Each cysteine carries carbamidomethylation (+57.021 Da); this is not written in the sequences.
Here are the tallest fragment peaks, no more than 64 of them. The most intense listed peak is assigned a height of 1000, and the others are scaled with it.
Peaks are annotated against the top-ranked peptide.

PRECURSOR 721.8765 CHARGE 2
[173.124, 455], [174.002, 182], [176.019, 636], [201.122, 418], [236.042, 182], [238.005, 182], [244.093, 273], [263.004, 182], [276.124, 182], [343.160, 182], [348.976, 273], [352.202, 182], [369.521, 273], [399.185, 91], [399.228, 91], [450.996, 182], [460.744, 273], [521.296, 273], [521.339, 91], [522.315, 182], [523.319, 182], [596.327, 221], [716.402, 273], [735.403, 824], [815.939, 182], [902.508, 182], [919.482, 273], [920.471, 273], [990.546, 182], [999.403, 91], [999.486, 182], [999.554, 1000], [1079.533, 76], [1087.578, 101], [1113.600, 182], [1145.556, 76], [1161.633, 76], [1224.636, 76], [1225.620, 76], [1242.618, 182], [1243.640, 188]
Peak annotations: y6 at 716.40, y8 +SV at 902.51, y9 +P at 999.55, y10 +N at 1113.60, y11 +E at 1242.62, b2 +SI at 201.12, y7-H2O++ at 399.23, y11-H2O at 1224.64, y11-NH3 at 1225.62
First choice: SIENPSVLDVQNK
Probability: 90%
Molecular formula: C61H103N17O23
Share of listed intensity explained: 26%
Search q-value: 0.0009
Order not fixed by the main ion series: S1-I2, S6-V7, L8-K13

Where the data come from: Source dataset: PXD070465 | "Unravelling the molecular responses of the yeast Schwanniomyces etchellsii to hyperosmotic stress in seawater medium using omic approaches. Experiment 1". Schwanniomyces etchellsii was grown in freshwater-based (YPD) or seawater-based (SW-YPD) medium and sampled at different growth stages. Proteomes were compared to find molecular features behind its halotolerance. Sample conditions: organism: Schwanniomyces etchellsii; strain: CECT 11406; material: yeast cells. Digest: trypsin. Recorded on TripleTOF 6600+.